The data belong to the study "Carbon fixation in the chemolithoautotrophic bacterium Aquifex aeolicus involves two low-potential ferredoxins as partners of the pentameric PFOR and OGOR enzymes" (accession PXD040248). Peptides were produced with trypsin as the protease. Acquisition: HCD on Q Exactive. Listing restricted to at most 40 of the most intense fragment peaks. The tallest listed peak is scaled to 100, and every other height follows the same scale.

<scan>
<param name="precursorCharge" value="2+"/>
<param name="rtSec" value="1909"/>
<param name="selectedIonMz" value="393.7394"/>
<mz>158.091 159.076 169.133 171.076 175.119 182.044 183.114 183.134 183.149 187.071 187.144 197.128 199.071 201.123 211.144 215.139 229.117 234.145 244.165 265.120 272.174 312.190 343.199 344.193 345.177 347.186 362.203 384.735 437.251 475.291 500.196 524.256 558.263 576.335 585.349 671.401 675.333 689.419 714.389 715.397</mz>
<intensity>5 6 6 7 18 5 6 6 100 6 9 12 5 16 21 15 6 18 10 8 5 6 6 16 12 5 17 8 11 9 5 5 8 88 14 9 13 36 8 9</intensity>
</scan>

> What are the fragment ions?
a2: 183.15
int IT-CO: 187.14
int IT-H2O: 197.13
b2: 211.14
int IT: 215.14
y2: 234.15
b3: 312.19
int TLQ: 343.20
y3-H2O: 344.19
y3-NH3: 345.18
y3: 362.20
precursor-H2O 2+: 384.74
y4: 475.29
y5: 576.34
y6: 689.42

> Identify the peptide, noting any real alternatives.
1. PITLQSK (99%)

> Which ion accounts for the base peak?
The annotation at m/z 183.149 is a2, which stands for the first 2 residues (PI), charge 1+, minus CO.

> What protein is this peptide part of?
Flavocytochrome C sulfide dehydrogenase (dhsU, O66598), residues 315 to 321.

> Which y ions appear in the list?
y2, y3, y4, y5 and y6.